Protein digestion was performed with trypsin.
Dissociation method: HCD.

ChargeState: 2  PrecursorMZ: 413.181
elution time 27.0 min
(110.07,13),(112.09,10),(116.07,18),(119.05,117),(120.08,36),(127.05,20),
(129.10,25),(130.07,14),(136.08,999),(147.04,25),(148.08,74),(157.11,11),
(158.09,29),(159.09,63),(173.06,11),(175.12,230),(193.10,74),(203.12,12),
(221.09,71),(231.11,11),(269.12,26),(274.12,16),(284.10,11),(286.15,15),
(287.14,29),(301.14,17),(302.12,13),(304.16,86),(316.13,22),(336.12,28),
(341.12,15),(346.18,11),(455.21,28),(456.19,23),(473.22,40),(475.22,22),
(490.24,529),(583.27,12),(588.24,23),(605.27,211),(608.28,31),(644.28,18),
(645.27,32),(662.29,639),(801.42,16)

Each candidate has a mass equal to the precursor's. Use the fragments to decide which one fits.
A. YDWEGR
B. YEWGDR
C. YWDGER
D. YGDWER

D, which is YGDWER. Matched b and y ions per candidate: 2 for A, 2 for B, 3 for C and 7 for D.

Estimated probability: 99%
Matched peaks:
- y1, 175.12
- y2, 304.16
- y3, 490.24
- y4, 605.27
- y5, 662.29
- b2, 221.09
- b3, 336.12
- y1-18, 157.11
- y1-17, 158.09
- y2-18, 286.15
- y2-17, 287.14
- y3-17, 473.22
- y4-17, 588.24
- y5-18, 644.28
- y5-17, 645.27
- a2, 193.10
- int GD, 173.06
- int DW-28, 274.12
- int DW, 302.12
- int WE, 316.13
- immonium R-17, 112.09
- immonium Y, 136.08
- immonium W, 159.09